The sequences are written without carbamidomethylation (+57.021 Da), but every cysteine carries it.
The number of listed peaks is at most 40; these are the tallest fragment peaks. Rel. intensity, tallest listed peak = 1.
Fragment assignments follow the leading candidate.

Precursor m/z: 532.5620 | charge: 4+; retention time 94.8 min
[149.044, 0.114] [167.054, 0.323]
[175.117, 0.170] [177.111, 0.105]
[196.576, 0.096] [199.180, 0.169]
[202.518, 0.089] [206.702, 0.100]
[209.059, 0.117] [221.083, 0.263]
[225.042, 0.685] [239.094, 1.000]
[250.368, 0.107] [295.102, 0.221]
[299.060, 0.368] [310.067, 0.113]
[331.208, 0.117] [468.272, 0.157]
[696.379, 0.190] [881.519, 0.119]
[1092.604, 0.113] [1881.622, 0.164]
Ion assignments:
175.117,y(1) +R
331.208,y(3) +GV
468.272,y(4) +H
696.379,y(6) +EV
199.180,a(2)
Proposed peptides:
#1 LLGTTGIHLVLEAIEVHGVR (tentative, 60%)

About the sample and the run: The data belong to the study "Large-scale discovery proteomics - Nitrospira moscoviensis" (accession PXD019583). Species of origin: Nitrospira moscoviensis. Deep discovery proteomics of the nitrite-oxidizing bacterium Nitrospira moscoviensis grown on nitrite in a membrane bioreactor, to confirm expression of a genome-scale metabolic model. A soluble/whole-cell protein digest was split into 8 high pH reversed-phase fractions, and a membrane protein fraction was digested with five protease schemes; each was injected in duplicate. Proteins were cut into peptides with trypsin. Instrument = Q Exactive.